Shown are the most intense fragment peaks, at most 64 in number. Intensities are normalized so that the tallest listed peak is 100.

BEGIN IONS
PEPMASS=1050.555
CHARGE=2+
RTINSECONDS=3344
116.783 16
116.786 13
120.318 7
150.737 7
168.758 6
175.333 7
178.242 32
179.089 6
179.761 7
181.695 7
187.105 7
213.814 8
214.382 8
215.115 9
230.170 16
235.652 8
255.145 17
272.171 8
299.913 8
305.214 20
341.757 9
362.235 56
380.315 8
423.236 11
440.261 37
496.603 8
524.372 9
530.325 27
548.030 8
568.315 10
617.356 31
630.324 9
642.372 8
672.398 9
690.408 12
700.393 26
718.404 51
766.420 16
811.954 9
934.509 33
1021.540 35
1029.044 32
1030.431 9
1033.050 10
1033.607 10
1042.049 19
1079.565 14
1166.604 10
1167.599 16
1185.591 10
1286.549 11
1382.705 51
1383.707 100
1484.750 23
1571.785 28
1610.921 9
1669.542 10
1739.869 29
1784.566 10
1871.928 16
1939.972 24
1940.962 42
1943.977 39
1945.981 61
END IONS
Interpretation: [TMTpro]-GPASTPTYSPAPTQPAPR
Confidence: very high
Other possibilities: none found
Explained intensity: 40%; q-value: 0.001; Measured neutral mass: 2099.095 Da; Order taken from the database: P2-A3, P6-Y8, P10-A11, P12-T13, P15-A16, P17-R18
Peak assignments:
  255.145 y2-NH3
  272.171 y2
  305.214 tag ion
  362.235 b1
  423.236 y4-NH3
  440.261 y4
  530.325 b3
  568.315 y5
  617.356 b4
  690.408 a5
  700.393 b5-H2O
  718.404 b5
  766.420 y7
  934.509 y9
  1021.540 y10
  1042.049 p-NH3^2
  1079.565 b8
  1166.604 b9
  1382.705 y13

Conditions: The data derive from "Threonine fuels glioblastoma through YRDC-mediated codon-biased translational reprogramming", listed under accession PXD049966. The sample material stems from Homo sapiens. The digest was prepared with trypsin. Instrument: Orbitrap Fusion Lumos; fragmentation: HCD.